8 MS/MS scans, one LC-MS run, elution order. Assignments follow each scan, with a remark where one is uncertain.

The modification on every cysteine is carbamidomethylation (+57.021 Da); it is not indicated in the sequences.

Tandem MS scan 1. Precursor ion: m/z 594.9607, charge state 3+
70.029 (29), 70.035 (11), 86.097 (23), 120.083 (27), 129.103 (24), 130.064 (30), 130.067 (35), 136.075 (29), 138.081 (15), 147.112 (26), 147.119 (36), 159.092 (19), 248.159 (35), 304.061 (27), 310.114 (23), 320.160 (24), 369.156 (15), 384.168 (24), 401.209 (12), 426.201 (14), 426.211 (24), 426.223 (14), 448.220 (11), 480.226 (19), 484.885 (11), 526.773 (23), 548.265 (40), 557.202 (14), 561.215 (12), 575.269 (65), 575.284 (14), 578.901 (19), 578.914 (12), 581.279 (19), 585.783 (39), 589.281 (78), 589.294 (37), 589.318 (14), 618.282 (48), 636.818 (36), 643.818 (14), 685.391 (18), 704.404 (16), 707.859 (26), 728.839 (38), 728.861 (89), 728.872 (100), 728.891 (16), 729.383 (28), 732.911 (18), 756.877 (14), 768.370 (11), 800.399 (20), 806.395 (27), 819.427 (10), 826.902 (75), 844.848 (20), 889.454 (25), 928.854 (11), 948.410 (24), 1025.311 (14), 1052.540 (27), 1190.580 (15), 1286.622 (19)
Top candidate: [Delta:H(2)C(2)]-NWGLSFYADKPETTK (likely, 65%)
Assignments:
70.029 29 ?
70.035 11 ?
86.097 23 immonium L/I
120.083 27 immonium F
129.103 24 y1-H2O
130.064 30 ?
130.067 35 ?
136.075 29 immonium Y
138.081 15 ?
147.112 26 y1
147.119 36 ?
159.092 19 immonium W
248.159 35 y2
304.061 27 ?
310.114 23 b2-NH3
320.160 24 ?
369.156 15 ?
384.168 24 b3
401.209 12 y7-NH3++
426.201 14 ?
426.211 24 ?
426.223 14 ?
448.220 11 ?
480.226 19 b4-NH3
484.885 11 ?
526.773 23 y9++
548.265 40 ?
557.202 14 ?
561.215 12 ?
575.269 65 ?
575.284 14 ?
578.901 19 ?
578.914 12 ?
581.279 19 ?
585.783 39 ?
589.281 78 precursor-NH3+++
589.294 37 ?
589.318 14 ?
618.282 48 ?
636.818 36 ?
643.818 14 y11++
685.391 18 y6-H2O
704.404 16 ?
707.859 26 ?
728.839 38 ?
728.861 89 ?
728.872 100 y13++
728.891 16 ?
729.383 28 ?
732.911 18 ?
756.877 14 ?
768.370 11 b13++
800.399 20 ?
806.395 27 ?
819.427 10 ?
826.902 75 ?
844.848 20 ?
889.454 25 y8
928.854 11 ?
948.410 24 b8-NH3
1025.311 14 ?
1052.540 27 y9
1190.580 15 b10-H2O
1286.622 19 y11

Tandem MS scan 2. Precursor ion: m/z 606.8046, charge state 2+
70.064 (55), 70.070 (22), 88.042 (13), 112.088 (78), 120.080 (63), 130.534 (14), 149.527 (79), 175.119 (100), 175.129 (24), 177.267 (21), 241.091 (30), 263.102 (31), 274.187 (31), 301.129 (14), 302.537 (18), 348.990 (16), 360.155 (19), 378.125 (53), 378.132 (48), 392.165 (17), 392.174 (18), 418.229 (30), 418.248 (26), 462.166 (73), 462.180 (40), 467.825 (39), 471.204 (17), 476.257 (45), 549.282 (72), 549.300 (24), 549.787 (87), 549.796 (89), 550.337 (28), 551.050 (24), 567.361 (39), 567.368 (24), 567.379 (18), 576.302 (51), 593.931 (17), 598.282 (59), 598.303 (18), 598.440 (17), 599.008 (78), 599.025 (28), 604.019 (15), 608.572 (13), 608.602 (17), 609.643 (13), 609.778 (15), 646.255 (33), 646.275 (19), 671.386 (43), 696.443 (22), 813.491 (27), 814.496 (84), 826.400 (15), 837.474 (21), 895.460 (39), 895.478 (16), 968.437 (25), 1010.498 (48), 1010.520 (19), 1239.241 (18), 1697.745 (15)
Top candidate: DFDFVPPVVR plus a sodium ion in place of a proton (+21.982 Da), site not determined (probable, 90%)
Protein: Complement C3 (C3, P01024)
Protein's organism: Homo sapiens
Assignments:
70.064 55 immonium P
70.070 22 ?
88.042 13 ?
112.088 78 immonium R-NH3
120.080 63 immonium F
130.534 14 ?
149.527 79 ?
175.119 100 y1
175.129 24 ?
177.267 21 ?
241.091 30 ?
263.102 31 b2
274.187 31 y2
301.129 14 ?
302.537 18 ?
348.990 16 ?
360.155 19 ?
378.125 53 ?
378.132 48 ?
392.165 17 ?
392.174 18 ?
418.229 30 ?
418.248 26 ?
462.166 73 ?
462.180 40 ?
467.825 39 ?
471.204 17 ?
476.257 45 ?
549.282 72 ?
549.300 24 ?
549.787 87 ?
549.796 89 ?
550.337 28 y5-NH3
551.050 24 ?
567.361 39 y5
567.368 24 ?
567.379 18 ?
576.302 51 ?
593.931 17 ?
598.282 59 precursor-NH3++
598.303 18 ?
598.440 17 ?
599.008 78 ?
599.025 28 ?
604.019 15 ?
608.572 13 ?
608.602 17 ?
609.643 13 ?
609.778 15 ?
646.255 33 b5
646.275 19 ?
671.386 43 ?
696.443 22 ?
813.491 27 y7
814.496 84 ?
826.400 15 ?
837.474 21 ?
895.460 39 ?
895.478 16 ?
968.437 25 ?
1010.498 48 ?
1010.520 19 ?
1239.241 18 ?
1697.745 15 ?

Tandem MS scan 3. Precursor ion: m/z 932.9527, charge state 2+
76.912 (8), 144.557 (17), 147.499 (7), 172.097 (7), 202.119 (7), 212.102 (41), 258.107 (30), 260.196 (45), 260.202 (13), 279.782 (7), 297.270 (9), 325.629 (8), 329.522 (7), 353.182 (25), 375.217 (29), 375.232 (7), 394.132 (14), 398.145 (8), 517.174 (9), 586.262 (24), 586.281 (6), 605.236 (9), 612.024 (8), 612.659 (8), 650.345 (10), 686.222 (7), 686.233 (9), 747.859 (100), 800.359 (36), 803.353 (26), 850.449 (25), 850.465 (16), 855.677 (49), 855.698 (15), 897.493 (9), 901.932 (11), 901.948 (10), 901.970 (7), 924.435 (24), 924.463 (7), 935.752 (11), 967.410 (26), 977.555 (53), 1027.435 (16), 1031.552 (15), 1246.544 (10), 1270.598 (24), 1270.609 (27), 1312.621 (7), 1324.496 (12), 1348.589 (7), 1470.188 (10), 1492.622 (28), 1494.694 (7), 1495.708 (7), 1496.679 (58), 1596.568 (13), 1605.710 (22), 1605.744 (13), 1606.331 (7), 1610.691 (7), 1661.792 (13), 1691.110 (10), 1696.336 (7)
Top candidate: no reliable match

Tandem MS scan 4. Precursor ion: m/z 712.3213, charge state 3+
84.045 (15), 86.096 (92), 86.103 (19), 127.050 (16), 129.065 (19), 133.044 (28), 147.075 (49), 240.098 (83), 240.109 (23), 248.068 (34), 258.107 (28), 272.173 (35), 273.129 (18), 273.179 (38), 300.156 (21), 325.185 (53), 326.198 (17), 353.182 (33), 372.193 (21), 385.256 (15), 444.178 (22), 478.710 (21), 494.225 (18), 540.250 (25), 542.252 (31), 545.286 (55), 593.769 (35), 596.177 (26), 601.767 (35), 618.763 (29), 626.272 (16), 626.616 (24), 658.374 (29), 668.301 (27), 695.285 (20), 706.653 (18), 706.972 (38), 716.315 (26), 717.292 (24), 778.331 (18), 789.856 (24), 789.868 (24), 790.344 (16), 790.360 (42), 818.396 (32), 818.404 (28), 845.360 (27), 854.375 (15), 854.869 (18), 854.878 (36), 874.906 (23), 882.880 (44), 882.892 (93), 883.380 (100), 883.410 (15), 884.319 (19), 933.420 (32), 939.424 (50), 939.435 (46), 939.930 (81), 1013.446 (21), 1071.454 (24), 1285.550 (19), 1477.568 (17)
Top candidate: EQLGEFYEALDCLCIPR plus a sodium ion in place of a proton (+21.982 Da), site not determined (probable, 90%)
Protein: Alpha-1-acid glycoprotein 2 (ORM2, P19652)
Protein's organism: Homo sapiens
Assignments:
84.045 15 immonium E-H2O
86.096 92 immonium L/I
86.103 19 ?
127.050 16 ?
129.065 19 ?
133.044 28 immonium C(cam)
147.075 49 ?
240.098 83 b2-H2O
240.109 23 ?
248.068 34 ?
258.107 28 b2
272.173 35 y2
273.129 18 ?
273.179 38 ?
300.156 21 internal LGE
325.185 53 ?
326.198 17 ?
353.182 33 b3-H2O
372.193 21 ?
385.256 15 y3
444.178 22 ?
478.710 21 ?
494.225 18 ?
540.250 25 ?
542.252 31 ?
545.286 55 y4
593.769 35 ?
596.177 26 ?
601.767 35 ?
618.763 29 ?
626.272 16 y10-NH3++
626.616 24 ?
658.374 29 y5
668.301 27 ?
695.285 20 ?
706.653 18 precursor-NH3+++
706.972 38 ?
716.315 26 y11++
717.292 24 ?
778.331 18 ?
789.856 24 y12++
789.868 24 ?
790.344 16 ?
790.360 42 y12++ M+1
818.396 32 ?
818.404 28 y6
845.360 27 y13-H2O++
854.375 15 y13++
854.869 18 y13++ M+1
854.878 36 ?
874.906 23 ?
882.880 44 ?
882.892 93 y14++
883.380 100 ?
883.410 15 ?
884.319 19 ?
933.420 32 y7
939.424 50 ?
939.435 46 y15++
939.930 81 y15++ M+1
1013.446 21 ?
1071.454 24 b9-H2O
1285.550 19 ?
1477.568 17 b12

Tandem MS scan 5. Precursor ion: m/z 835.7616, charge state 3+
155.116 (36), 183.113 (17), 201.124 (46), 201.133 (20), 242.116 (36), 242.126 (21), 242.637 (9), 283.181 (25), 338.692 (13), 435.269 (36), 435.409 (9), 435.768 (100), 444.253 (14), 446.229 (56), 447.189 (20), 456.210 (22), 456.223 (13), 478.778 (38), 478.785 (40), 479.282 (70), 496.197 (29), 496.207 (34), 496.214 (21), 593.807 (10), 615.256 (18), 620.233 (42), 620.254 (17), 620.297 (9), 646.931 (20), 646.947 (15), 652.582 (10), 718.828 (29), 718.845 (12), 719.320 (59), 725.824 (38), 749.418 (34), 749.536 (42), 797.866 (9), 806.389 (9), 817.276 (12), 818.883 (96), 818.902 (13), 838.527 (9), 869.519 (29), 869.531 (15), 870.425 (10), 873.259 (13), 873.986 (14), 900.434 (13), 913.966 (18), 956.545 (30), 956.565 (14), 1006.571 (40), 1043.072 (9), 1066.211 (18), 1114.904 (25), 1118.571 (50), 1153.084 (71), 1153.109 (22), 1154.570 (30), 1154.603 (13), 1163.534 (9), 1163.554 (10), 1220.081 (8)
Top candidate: VTASDPLDTLGSEGALSPGGVASLLR, carrying a sodium ion in place of a proton (+21.982 Da) at an undetermined site (possible, 40%)
Assignments:
155.116 36 ?
183.113 17 b2-H2O
201.124 46 b2
201.133 20 ?
242.116 36 ?
242.126 21 ?
242.637 9 ?
283.181 25 ?
338.692 13 ?
435.269 36 y9++
435.409 9 ?
435.768 100 ?
444.253 14 ?
446.229 56 ?
447.189 20 ?
456.210 22 ?
456.223 13 ?
478.778 38 y10++
478.785 40 ?
479.282 70 ?
496.197 29 b5
496.207 34 ?
496.214 21 ?
593.807 10 ?
615.256 18 ?
620.233 42 ?
620.254 17 ?
620.297 9 ?
646.931 20 ?
646.947 15 ?
652.582 10 ?
718.828 29 ?
718.845 12 ?
719.320 59 ?
725.824 38 ?
749.418 34 ?
749.536 42 ?
797.866 9 ?
806.389 9 ?
817.276 12 ?
818.883 96 ?
818.902 13 ?
838.527 9 ?
869.519 29 y9
869.531 15 ?
870.425 10 ?
873.259 13 ?
873.986 14 ?
900.434 13 ?
913.966 18 ?
956.545 30 y10
956.565 14 ?
1006.571 40 ?
1043.072 9 ?
1066.211 18 ?
1114.904 25 ?
1118.571 50 ?
1153.084 71 y24++
1153.109 22 ?
1154.570 30 ?
1154.603 13 ?
1163.534 9 ?
1163.554 10 ?
1220.081 8 ?

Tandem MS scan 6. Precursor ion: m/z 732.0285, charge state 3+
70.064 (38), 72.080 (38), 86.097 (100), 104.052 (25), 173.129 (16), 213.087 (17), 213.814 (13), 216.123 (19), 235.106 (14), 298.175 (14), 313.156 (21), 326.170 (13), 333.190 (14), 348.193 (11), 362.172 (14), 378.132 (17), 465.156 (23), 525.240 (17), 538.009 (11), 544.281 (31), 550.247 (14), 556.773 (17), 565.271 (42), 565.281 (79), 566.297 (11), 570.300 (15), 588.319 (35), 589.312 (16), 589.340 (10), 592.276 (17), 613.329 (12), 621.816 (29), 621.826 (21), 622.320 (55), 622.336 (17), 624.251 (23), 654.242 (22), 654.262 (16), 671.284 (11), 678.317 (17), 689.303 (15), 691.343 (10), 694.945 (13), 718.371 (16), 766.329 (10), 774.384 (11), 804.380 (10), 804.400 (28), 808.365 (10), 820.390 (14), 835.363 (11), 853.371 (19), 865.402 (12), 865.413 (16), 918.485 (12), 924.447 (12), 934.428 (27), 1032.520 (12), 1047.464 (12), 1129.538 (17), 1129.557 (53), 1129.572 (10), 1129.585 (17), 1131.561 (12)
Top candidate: SIFQDDFVIPDISEPGTWK (probable, 90%)
Modifications: none
Formula: C102H148N22O32
Share of listed intensity explained: 42%
Bonds covered: 8 of 18
Termini: one end was not made by the enzyme
Assignments:
70.064 38 immonium P
72.080 38 immonium V
86.097 100 immonium L/I
104.052 25 ?
173.129 16 a2
213.087 17 ?
213.814 13 ?
216.123 19 ?
235.106 14 ?
298.175 14 ?
313.156 21 ?
326.170 13 internal IPD
333.190 14 y2
348.193 11 b3
362.172 14 internal DFV
378.132 17 internal DDF
465.156 23 ?
525.240 17 ?
538.009 11 ?
544.281 31 ?
550.247 14 ?
556.773 17 y10-NH3++
565.271 42 ?
565.281 79 y10++
566.297 11 ?
570.300 15 y5-H2O
588.319 35 y5
589.312 16 ?
589.340 10 ?
592.276 17 ?
613.329 12 ?
621.816 29 ?
621.826 21 y11++
622.320 55 ?
622.336 17 ?
624.251 23 ?
654.242 22 ?
654.262 16 ?
671.284 11 ?
678.317 17 ?
689.303 15 ?
691.343 10 ?
694.945 13 ?
718.371 16 ?
766.329 10 ?
774.384 11 ?
804.380 10 y7
804.400 28 ?
808.365 10 ?
820.390 14 ?
835.363 11 b7-H2O
853.371 19 b7
865.402 12 ?
865.413 16 ?
918.485 12 ?
924.447 12 ?
934.428 27 b8-H2O
1032.520 12 y9
1047.464 12 ?
1129.538 17 ?
1129.557 53 y10
1129.572 10 ?
1129.585 17 ?
1131.561 12 ?

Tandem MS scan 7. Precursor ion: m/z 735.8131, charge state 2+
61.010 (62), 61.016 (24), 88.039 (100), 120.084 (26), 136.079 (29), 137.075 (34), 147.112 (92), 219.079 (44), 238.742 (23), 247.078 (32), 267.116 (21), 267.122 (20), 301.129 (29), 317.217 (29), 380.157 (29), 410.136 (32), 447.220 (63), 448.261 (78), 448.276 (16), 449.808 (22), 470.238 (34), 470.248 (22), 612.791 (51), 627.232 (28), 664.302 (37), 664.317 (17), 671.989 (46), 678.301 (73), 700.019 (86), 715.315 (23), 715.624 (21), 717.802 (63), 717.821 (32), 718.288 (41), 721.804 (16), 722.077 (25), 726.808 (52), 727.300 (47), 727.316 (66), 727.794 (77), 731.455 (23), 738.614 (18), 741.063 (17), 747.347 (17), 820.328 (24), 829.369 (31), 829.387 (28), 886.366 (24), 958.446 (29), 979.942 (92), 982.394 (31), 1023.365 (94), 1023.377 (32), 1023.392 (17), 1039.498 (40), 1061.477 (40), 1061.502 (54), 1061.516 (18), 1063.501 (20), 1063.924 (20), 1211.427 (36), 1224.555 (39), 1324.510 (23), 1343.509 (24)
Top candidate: DMYSFLEDMGLK plus a sodium ion in place of a proton (+21.982 Da), site not determined (probable, 90%)
Protein: Alpha-2-macroglobulin (A2M, P01023)
Protein's organism: Homo sapiens
Assignments:
61.010 62 ?
61.016 24 ?
88.039 100 a1
120.084 26 ?
136.079 29 ?
137.075 34 ?
147.112 92 y1
219.079 44 a2
238.742 23 ?
247.078 32 b2
267.116 21 ?
267.122 20 ?
301.129 29 ?
317.217 29 y3
380.157 29 ?
410.136 32 b3
447.220 63 ?
448.261 78 y4
448.276 16 ?
449.808 22 ?
470.238 34 ?
470.248 22 ?
612.791 51 y10++
627.232 28 ?
664.302 37 ?
664.317 17 ?
671.989 46 ?
678.301 73 y11++
700.019 86 ?
715.315 23 ?
715.624 21 ?
717.802 63 ?
717.821 32 ?
718.288 41 ?
721.804 16 ?
722.077 25 ?
726.808 52 precursor-H2O++
727.300 47 precursor-NH3++
727.316 66 precursor-H2O++ M+1
727.794 77 ?
731.455 23 ?
738.614 18 ?
741.063 17 ?
747.347 17 ?
820.328 24 ?
829.369 31 ?
829.387 28 ?
886.366 24 b7
958.446 29 ?
979.942 92 ?
982.394 31 ?
1023.365 94 ?
1023.377 32 b8
1023.392 17 ?
1039.498 40 ?
1061.477 40 ?
1061.502 54 y9
1061.516 18 ?
1063.501 20 ?
1063.924 20 ?
1211.427 36 b10
1224.555 39 y10
1324.510 23 b11
1343.509 24 ?

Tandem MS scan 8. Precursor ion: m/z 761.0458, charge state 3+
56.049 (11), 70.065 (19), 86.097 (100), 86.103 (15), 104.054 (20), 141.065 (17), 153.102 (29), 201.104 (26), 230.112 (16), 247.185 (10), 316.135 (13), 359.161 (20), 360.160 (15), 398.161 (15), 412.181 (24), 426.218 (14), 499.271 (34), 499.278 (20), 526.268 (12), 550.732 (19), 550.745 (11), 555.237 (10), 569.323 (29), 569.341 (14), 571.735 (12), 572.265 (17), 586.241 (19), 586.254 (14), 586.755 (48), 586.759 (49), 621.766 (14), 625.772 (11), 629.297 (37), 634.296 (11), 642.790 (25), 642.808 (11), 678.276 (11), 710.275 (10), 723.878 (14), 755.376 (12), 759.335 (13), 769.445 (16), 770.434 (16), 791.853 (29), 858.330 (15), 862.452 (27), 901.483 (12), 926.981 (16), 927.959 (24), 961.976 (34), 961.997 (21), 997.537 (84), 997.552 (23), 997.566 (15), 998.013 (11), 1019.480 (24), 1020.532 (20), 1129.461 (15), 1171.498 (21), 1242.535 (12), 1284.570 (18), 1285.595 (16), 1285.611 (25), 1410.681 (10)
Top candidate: GTEAAGAMFLEAIPMSIPPEVK plus a sodium ion in place of a proton (+21.982 Da), site not determined (possible, 40%)
Assignments:
56.049 11 ?
70.065 19 immonium P
86.097 100 immonium L/I
86.103 15 ?
104.054 20 immonium M
141.065 17 b2-H2O
153.102 29 ?
201.104 26 ?
230.112 16 ?
247.185 10 ?
316.135 13 internal PMS
359.161 20 b4
360.160 15 ?
398.161 15 ?
412.181 24 b5-H2O
426.218 14 ?
499.271 34 y9++
499.278 20 ?
526.268 12 internal PMSIP
550.732 19 ?
550.745 11 ?
555.237 10 ?
569.323 29 y5
569.341 14 ?
571.735 12 ?
572.265 17 ?
586.241 19 ?
586.254 14 ?
586.755 48 ?
586.759 49 ?
621.766 14 ?
625.772 11 ?
629.297 37 ?
634.296 11 ?
642.790 25 ?
642.808 11 ?
678.276 11 ?
710.275 10 ?
723.878 14 ?
755.376 12 precursor-NH3+++
759.335 13 ?
769.445 16 y7
770.434 16 ?
791.853 29 ?
858.330 15 ?
862.452 27 y15++
901.483 12 ?
926.981 16 ?
927.959 24 ?
961.976 34 ?
961.997 21 y18++
997.537 84 y9
997.552 23 ?
997.566 15 ?
998.013 11 ?
1019.480 24 ?
1020.532 20 ?
1129.461 15 ?
1171.498 21 b12
1242.535 12 ?
1284.570 18 b13
1285.595 16 ?
1285.611 25 ?
1410.681 10 ?

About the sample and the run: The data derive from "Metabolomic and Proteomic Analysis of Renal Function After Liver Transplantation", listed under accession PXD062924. The sample was prepared from Homo sapiens. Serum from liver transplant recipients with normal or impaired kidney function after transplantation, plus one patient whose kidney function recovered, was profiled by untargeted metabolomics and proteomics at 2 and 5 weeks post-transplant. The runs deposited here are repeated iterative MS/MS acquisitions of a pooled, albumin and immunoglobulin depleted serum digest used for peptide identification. Serum digested with EasyPep kit; pooled serum depleted of HSA/immunoglobulin; reversed-phase AdvanceBio peptide mapping column, 0.1% formic acid/acetonitrile 51 min gradient; Agilent Q-TOF 6546, positive ESI, iterative MS/MS on pooled sample. Conditions of this sample: run type: pooled QC; method: iterative MS/MS, 4 µl injection, HSA/immunoglobulin depleted. Protease for the digest: trypsin. The technique used to fragment the peptides was CID.